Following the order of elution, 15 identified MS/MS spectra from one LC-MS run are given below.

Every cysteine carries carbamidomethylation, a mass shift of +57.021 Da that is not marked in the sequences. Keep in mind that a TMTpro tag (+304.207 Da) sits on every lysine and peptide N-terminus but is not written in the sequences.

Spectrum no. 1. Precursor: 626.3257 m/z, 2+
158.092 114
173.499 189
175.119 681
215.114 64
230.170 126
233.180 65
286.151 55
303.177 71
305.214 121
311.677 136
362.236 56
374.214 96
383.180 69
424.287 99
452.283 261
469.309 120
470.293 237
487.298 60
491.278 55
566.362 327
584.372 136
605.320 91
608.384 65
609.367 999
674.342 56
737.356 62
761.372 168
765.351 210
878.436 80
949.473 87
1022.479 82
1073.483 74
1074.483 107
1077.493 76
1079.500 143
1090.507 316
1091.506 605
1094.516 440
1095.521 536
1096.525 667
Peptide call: GENCIAAGR - high
Residues the ladder does not order: A7-G8
Explained peaks: y1 +R 175.119, y3 +AG 303.177, y4 +A 374.214, y5 +I 487.298, y7 +NC 761.372, b1 +G 362.236, b2 +E 491.278, b3 +N 605.320, b4 +C 765.351, b5 +I 878.436, b6 +A 949.473, y1-NH3 158.092, y2-NH3 215.114, y3-NH3 286.151, a4 737.356, tag ion 305.214

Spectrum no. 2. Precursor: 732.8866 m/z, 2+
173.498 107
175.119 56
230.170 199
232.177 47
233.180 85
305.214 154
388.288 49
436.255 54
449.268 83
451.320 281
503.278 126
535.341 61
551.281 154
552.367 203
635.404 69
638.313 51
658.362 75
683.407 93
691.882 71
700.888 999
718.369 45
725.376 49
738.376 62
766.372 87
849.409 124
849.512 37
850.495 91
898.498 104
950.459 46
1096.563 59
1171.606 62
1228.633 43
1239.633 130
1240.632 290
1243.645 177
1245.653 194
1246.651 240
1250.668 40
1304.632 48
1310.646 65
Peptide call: MDSQM(ox)TK - high
Residues the ladder does not order: none
Explained peaks: y1 +K 451.320, y2 +T 552.367, b1 +M 436.255, b2 +D 551.281, b3 +S 638.313, b4 +Q 766.372, y2-NH3 535.341, y3-CH4SO 635.404, y5-CH4SO 850.495, b5-CH4SO 849.409, b6-CH4SO 950.459, a4 738.376, precursor-CH4SO²⁺ 700.888, tag ion 305.214

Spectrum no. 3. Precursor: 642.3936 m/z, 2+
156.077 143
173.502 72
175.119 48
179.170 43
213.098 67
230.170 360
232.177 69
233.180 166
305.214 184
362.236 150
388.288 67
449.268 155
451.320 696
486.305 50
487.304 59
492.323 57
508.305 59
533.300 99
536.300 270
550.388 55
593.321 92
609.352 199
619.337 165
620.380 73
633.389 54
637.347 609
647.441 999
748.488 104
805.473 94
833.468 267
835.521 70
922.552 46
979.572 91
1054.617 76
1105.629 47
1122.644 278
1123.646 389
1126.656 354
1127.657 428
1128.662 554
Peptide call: GSSTPVK - high
Residues the ladder does not order: none
Explained peaks: y1 +K 451.320, y2 +V 550.388, y3 +P 647.441, y4 +T 748.488, y5 +S 835.521, y6 +S 922.552, b1 +G 362.236, b2 +S 449.268, b3 +S 536.300, b4 +T 637.347, b6 +PV 833.468, b4-H2O 619.337, a3 508.305, a4 609.352, a6 805.473, precursor-H2O²⁺ 633.389, tag ion 305.214

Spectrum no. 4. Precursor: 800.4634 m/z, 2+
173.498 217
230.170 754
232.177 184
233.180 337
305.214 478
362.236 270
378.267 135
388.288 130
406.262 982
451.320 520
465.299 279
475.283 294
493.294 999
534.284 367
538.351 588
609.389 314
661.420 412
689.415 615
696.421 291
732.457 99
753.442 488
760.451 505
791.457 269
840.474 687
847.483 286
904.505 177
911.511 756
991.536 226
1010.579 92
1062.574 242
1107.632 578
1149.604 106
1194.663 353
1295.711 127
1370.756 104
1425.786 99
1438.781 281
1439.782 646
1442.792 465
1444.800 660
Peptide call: TSPVASGSASK - high
Residues the ladder does not order: none
Explained peaks: y1 +K 451.320, y2 +S 538.351, y3 +A 609.389, y4 +S 696.421, y5 +G 753.442, y6 +S 840.474, y7 +A 911.511, y8 +V 1010.579, y9 +P 1107.632, y10 +S 1194.663, b1 +T 406.262, b2 +S 493.294, b4 +PV 689.415, b5 +A 760.451, b6 +S 847.483, b7 +G 904.505, b8 +S 991.536, b9 +A 1062.574, b10 +S 1149.604, b2-H2O 475.283, a1 378.267, a2 465.299, a4 661.420, a5 732.457, precursor-H2O²⁺ 791.457, tag ion 305.214

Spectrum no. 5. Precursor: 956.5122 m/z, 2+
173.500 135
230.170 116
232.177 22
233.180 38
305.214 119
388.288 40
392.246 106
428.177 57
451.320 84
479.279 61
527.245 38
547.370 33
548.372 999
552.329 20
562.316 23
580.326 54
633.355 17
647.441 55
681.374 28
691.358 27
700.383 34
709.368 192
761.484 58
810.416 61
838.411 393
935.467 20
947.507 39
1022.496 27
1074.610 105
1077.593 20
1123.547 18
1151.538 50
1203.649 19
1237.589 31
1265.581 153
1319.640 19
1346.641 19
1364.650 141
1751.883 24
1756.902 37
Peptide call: SSTEEPSENVPK - high
Residues the ladder does not order: none
Explained peaks: y1 +K 451.320, y2 +P 548.372, y3 +V 647.441, y4 +N 761.484, y7 +PSE 1074.610, y8 +E 1203.649, b1 +S 392.246, b2 +S 479.279, b3 +T 580.326, b4 +E 709.368, b5 +E 838.411, b6 +P 935.467, b7 +S 1022.496, b8 +E 1151.538, b9 +N 1265.581, b10 +V 1364.650, b3-H2O 562.316, b4-H2O 691.358, b10-H2O 1346.641, a3 552.329, a4 681.374, a5 810.416, a8 1123.547, a9 1237.589, precursor-H2O²⁺ 947.507, int. PSEN 428.177, int. PSENV 527.245, tag ion 305.214

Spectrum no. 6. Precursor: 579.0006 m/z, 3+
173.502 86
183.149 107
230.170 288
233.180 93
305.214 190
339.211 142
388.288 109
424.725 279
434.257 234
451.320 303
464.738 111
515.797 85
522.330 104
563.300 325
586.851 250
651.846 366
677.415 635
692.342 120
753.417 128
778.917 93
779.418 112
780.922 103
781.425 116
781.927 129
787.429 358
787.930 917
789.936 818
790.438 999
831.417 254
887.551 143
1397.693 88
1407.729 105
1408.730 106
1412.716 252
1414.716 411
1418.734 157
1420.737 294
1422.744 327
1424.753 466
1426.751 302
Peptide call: EEERPLPEK - high
Residues the ladder does not order: P5-L6, P7-E8
Explained peaks: y1 +K 451.320, y3 +PE 677.415, y3²⁺ 339.211, y5 +PL 887.551, y6²⁺ +R 522.330, y7²⁺ +E 586.851, b1 +E 434.257, b2 +E 563.300, b3 +E 692.342, b4²⁺ +R 424.725, b4-NH3 831.417, b5-NH3²⁺ 464.738, tag ion 305.214

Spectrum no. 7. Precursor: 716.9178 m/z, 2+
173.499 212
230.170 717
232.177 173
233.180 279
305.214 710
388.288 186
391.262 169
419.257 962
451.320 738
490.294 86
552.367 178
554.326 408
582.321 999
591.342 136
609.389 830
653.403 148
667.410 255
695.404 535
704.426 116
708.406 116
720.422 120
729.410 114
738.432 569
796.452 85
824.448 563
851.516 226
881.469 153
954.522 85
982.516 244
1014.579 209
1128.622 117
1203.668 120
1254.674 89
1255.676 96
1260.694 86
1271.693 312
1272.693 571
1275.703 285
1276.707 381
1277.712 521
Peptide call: NATIYDK - high
Residues the ladder does not order: Y5-D6
Explained peaks: y1 +K 451.320, y3 +YD 729.410, y6 +ATI 1014.579, b1 +N 419.257, b2 +A 490.294, b3 +T 591.342, b4 +I 704.426, b6 +YD 982.516, a1 391.262, a6 954.522, precursor-NH3²⁺ 708.406, tag ion 305.214

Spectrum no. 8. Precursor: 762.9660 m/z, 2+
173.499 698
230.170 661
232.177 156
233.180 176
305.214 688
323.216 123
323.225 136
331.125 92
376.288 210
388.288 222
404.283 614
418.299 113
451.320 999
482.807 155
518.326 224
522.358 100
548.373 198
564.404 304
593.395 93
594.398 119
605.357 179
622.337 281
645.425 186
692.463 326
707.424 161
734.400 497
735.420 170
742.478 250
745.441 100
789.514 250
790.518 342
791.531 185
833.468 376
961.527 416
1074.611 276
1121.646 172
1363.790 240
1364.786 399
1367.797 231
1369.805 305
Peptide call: VNSEVQLK - high
Residues the ladder does not order: none
Explained peaks: y1 +K 451.320, y2 +L 564.404, y3 +Q 692.463, y4 +V 791.531, y7 +NSE 1121.646, b1 +V 404.283, b2 +N 518.326, b3 +S 605.357, b4 +E 734.400, b5 +V 833.468, b6 +Q 961.527, b7 +L 1074.611, a1 376.288, int. NSE 331.125, tag ion 305.214
Probably mixed in: TESIPVAAK (2+), giving y2 522.358, y3 593.395, b3 622.337, b4 735.420, y5 789.514

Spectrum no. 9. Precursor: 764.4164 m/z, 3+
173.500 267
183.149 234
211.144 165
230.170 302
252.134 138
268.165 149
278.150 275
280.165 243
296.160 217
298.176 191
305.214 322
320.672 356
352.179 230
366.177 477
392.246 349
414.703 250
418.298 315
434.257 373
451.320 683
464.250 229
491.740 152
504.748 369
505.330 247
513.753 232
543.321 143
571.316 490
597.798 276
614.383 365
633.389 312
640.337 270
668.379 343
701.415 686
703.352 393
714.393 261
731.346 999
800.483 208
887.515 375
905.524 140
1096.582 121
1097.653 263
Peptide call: EHCPPTPAPLSVSYK - high
Residues the ladder does not order: P5-T6, P7-A8, P9-L10
Explained peaks: y1 +K 451.320, y2 +Y 614.383, y3 +S 701.415, y4 +V 800.483, y5 +S 887.515, y7 +PL 1097.653, b1 +E 434.257, b2 +H 571.316, b3 +C 731.346, b3²⁺ 366.177, b4²⁺ +P 414.703, b6²⁺ +PT 513.753, b8²⁺ +PA 597.798, b6-H2O²⁺ 504.748, a2 543.321, a3 703.352, int. PL-CO 183.149, int. PL 211.144, int. PPT-H2O 278.150, int. PLS-H2O 280.165, int. PPT 296.160, int. PLS 298.176, int. PPTPA 464.250, tag ion 305.214

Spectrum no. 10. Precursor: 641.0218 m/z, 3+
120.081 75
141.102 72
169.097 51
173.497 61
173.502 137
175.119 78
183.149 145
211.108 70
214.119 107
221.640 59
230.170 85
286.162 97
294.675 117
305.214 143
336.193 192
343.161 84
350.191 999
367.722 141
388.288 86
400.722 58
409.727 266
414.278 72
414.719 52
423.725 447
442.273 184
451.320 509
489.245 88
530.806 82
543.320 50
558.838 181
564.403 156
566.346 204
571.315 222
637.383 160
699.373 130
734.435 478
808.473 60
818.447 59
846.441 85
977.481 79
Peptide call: HEQFMPIPADK - high
Residues the ladder does not order: P6-I7
Explained peaks: y1 +K 451.320, y2 +D 566.346, y3 +A 637.383, y4 +P 734.435, y4²⁺ 367.722, b1 +H 442.273, b1²⁺ 221.640, b2 +E 571.315, b2²⁺ 286.162, b3 +Q 699.373, b3²⁺ 350.191, b4 +F 846.441, b4²⁺ 423.725, b5 +M 977.481, b5²⁺ 489.245, b4-H2O²⁺ 414.719, a1 414.278, a2 543.320, a4 818.447, int. PA-CO 141.102, int. PA 169.097, immonium F 120.081, tag ion 305.214

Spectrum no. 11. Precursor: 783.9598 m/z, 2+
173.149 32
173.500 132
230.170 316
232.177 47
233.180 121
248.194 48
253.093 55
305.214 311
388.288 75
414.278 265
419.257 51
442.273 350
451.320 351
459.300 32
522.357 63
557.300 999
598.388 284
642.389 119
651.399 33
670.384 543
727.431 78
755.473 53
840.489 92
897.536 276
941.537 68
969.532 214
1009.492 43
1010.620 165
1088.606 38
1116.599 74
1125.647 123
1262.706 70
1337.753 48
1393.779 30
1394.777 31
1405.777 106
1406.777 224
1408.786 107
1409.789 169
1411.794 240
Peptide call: HDIIGEFK - high
Residues the ladder does not order: I4-G5
Explained peaks: y1 +K 451.320, y2 +F 598.388, y3 +E 727.431, y5 +IG 897.536, y6 +I 1010.620, y7 +D 1125.647, b1 +H 442.273, b2 +D 557.300, b3 +I 670.384, b5 +IG 840.489, b6 +E 969.532, b7 +F 1116.599, a1 414.278, a3 642.389, a6 941.537, a7 1088.606, tag ion 305.214

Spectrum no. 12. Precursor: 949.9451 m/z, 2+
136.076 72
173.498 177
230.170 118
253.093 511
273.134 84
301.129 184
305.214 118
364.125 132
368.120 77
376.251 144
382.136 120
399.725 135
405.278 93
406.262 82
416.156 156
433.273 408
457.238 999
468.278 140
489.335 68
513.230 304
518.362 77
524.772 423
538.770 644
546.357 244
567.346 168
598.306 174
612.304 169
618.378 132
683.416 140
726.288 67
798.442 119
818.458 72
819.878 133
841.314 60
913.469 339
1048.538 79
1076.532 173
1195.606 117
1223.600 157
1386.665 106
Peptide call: QLHDDYFYHDEL - high
Residues the ladder does not order: H9-D10, E11-L12
Explained peaks: y4 513.230, b1 +Q 433.273, b2 +L 546.357, b3 +H 683.416, b4 +D 798.442, b5 +D 913.469, b6 +Y 1076.532, b6²⁺ 538.770, b7 +F 1223.600, b7²⁺ 612.304, b8 +Y 1386.665, b10²⁺ +HD 819.878, a1 405.278, a2 518.362, a6 1048.538, a7 1195.606, int. HD 253.093, int. YH-CO 273.134, int. YH 301.129, int. HDE-H2O 364.125, int. HDD 368.120, int. HDE 382.136, int. YHD 416.156, immonium Y 136.076, tag ion 305.214

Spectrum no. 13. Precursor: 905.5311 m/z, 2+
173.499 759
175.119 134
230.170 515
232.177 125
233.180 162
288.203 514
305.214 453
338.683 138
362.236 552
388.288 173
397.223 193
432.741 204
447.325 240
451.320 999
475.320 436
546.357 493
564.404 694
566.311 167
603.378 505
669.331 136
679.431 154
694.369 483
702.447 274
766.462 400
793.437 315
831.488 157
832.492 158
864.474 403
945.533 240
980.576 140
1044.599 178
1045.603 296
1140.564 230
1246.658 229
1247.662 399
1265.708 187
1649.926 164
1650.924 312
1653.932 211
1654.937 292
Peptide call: GLAGVENVSDLK - high
Residues the ladder does not order: none
Explained peaks: y1 +K 451.320, y2 +L 564.404, y3 +D 679.431, y4 +S 766.462, b1 +G 362.236, b2 +L 475.320, b3 +A 546.357, b4 +G 603.378, b5 +V 702.447, b6 +E 831.488, b7 +N 945.533, b8 +V 1044.599, b10 +SD 1246.658, a2 447.325, tag ion 305.214, b6 13C 832.492

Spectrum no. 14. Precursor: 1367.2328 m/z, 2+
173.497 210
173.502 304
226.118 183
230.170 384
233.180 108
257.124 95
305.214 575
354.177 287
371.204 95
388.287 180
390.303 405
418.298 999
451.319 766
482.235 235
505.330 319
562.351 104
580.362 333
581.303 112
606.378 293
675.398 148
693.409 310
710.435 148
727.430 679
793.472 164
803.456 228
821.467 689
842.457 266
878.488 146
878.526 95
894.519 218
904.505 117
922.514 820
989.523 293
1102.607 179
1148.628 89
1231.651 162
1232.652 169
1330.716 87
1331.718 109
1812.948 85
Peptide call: LSTSQTPQQQVELFDFEK - high
Residues the ladder does not order: P7-Q10
Explained peaks: y1 +K 451.319, y2 +E 580.362, y3 +F 727.430, y4 +D 842.457, y5 +F 989.523, y6 +L 1102.607, y7 +E 1231.651, y8 +V 1330.716, b1 +L 418.298, b2 +S 505.330, b3 +T 606.378, b4 +S 693.409, b5 +Q 821.467, b6 +T 922.514, y2-H2O 562.351, b4-H2O 675.398, b5-H2O 803.456, b6-H2O 904.505, a1 390.303, a5 793.472, a6 894.519, int. PQ 226.118, int. QQ 257.124, int. PQQ 354.177, int. PQQQ 482.235, int. PQQQV 581.303, tag ion 305.214, y7 13C 1232.652, y8 13C 1331.718

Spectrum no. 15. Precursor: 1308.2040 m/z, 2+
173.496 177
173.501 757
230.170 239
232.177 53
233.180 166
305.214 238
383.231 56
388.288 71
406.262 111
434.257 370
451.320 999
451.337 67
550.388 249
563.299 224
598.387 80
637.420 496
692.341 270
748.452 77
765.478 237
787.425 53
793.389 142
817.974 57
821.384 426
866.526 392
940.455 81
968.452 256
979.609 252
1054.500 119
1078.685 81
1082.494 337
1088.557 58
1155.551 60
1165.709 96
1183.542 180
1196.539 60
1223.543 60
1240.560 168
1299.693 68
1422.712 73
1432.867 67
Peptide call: EEEEFNTGPLSVLTQSVK - high
Residues the ladder does not order: P9-L10
Explained peaks: y1 +K 451.320, y2 +V 550.388, y3 +S 637.420, y4 +Q 765.478, y5 +T 866.526, y6 +L 979.609, y7 +V 1078.685, y8 +S 1165.709, y11 +GPL 1432.867, b1 +E 434.257, b2 +E 563.299, b3 +E 692.341, b4 +E 821.384, b5 +F 968.452, b6 +N 1082.494, b7 +T 1183.542, b8 +G 1240.560, y4-NH3 748.452, b8-NH3 1223.543, a1 406.262, a4 793.389, a5 940.455, a6 1054.500, a7 1155.551, precursor-NH3²⁺ 1299.693, tag ion 305.214

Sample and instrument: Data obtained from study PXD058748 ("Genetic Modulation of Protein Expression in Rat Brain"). The sample was sourced from Rattus norvegicus. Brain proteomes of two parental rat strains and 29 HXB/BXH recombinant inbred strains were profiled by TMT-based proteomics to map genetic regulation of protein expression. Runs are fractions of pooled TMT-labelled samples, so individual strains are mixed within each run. Sample conditions: material: whole brain. The sample was digested using trypsin. The spectra come from Orbitrap Fusion, and fragmentation was by HCD.